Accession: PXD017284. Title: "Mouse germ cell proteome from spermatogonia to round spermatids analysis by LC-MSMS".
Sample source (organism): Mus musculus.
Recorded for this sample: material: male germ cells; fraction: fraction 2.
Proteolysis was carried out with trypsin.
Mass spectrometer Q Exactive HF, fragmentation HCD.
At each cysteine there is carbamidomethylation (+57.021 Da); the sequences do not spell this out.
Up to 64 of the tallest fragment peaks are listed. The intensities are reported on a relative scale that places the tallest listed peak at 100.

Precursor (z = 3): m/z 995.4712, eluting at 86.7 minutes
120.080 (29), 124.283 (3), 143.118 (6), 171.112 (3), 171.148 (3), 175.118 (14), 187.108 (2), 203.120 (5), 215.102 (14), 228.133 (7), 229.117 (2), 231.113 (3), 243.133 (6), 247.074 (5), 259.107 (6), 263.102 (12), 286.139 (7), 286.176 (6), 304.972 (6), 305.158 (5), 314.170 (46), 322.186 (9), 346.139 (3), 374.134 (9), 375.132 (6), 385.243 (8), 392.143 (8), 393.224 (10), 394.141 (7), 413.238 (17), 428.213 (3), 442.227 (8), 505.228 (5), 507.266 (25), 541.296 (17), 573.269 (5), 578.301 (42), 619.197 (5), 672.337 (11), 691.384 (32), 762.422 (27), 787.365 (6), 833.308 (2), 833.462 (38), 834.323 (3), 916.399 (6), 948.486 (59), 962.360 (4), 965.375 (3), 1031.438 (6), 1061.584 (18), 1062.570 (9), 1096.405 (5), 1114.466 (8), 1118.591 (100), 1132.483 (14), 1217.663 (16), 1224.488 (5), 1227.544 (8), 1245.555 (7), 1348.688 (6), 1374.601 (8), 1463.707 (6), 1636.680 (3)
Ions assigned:
m/z 175.118: y1
m/z 322.186: y2
m/z 393.224: y3
m/z 507.266: y4
m/z 578.301: y5
m/z 691.384: y6
m/z 762.422: y7
m/z 833.462: y8
m/z 948.486: y9
m/z 1118.591: y11
m/z 1217.663: y12
m/z 1348.688: y13
m/z 215.102: b2
m/z 314.170: b3
m/z 413.238: b4
m/z 541.296: b5
m/z 672.337: b6
m/z 787.365: b7
m/z 916.399: b8
m/z 1031.438: b9
m/z 1132.483: b10
m/z 1245.555: b11
m/z 1374.601: b12
m/z 1636.680: b14
m/z 305.158: y2-NH3
m/z 1114.466: b10-H2O
m/z 1227.544: b11-H2O
m/z 187.108: a2
m/z 286.176: a3
m/z 385.243: a4
m/z 143.118: int. GI-CO
m/z 171.112: int. GI
m/z 203.120: int. MV-CO
m/z 228.133: int. VQ
m/z 229.117: int. ID
m/z 231.113: int. MV
m/z 243.133: int. LE
m/z 247.074: int. MD
m/z 263.102: int. FD
m/z 286.139: int. GID
m/z 346.139: int. DMV
m/z 374.134: int. EFD-H2O
m/z 375.132: int. QMD
m/z 392.143: int. EFD
m/z 394.141: int. FDM
m/z 442.227: int. DVVQ
m/z 505.228: int. LEFD
m/z 120.080: F immonium
Rank 1: VDVVQMDEDTLEFDMVGIDAAIANAFR 99%
Modifications: none
Formula: C129H202N32O45S2
Monoisotopic mass: 2983.3943 Da
Precursor mass error: -0.9 ppm
Bonds covered: 23 of 26
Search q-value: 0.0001
Protein's organism: Mus musculus
Stretches of unproven order: V1-D2, F13-D14, G17-I18